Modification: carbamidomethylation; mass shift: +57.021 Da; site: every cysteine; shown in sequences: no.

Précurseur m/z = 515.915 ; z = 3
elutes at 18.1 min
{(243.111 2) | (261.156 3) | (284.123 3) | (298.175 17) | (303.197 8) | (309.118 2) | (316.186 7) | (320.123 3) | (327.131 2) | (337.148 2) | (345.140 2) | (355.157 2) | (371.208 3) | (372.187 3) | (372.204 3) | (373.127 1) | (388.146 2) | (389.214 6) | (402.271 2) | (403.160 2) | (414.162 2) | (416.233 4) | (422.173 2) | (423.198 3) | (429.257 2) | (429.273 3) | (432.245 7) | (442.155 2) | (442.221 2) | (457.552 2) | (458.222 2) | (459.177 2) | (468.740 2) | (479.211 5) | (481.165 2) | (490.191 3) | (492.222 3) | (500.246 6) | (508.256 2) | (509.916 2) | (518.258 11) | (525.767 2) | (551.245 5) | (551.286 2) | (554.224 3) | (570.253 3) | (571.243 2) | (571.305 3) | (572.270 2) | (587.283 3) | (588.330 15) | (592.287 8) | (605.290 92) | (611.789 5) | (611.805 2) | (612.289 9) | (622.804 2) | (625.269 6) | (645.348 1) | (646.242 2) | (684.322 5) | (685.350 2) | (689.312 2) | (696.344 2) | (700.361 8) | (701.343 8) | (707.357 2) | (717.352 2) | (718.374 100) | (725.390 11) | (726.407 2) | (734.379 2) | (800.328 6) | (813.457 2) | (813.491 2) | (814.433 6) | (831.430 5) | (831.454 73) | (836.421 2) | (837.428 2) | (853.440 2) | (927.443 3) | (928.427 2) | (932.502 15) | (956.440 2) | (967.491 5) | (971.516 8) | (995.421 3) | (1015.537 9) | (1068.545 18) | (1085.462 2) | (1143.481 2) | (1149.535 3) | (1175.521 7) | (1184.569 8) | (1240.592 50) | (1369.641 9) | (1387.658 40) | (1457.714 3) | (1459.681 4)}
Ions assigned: 1240.592 (y12) | 1387.658 (y13) | 1068.545 (y10) | 588.330 (y6) | 725.390 (y7) | 612.289 (y12-17^2) | 1369.641 (y13-18) | 303.197 (y3) | 592.287 (y11^2) | 432.245 (y4) | 611.789 (y12-18^2) | 967.491 (y9) | 423.198 (HGVE internal) | 320.123 (FGD internal) | 571.305 (y6-17) | 388.146 (GDTN internal) | 509.916 (precursor-18^3) | 853.440 (y8) | 836.421 (y8-17) | 525.767 (y10-18^2)
Best candidate: SAFGDTNQHGVEGVK (99%)
Mods: none; Calculated mass: 1544.7219 Da; Bonds covered: 10 of 14; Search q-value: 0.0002; Protein: methylmalonate-semialdehyde dehydrogenase (CoA acylating) (CCNA_02357, A0A0H3CA89); Measured neutral mass: 1544.723 Da

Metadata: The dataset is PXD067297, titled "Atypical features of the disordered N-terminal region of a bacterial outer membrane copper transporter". Material from Caulobacter vibrioides NA1000 was analysed. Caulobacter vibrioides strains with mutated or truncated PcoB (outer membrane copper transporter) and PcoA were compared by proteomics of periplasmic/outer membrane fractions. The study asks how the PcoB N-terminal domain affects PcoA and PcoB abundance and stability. Sample conditions: strain: NA1000; medium: PYE. Enzyme: trypsin. Instrument = timsTOF Pro.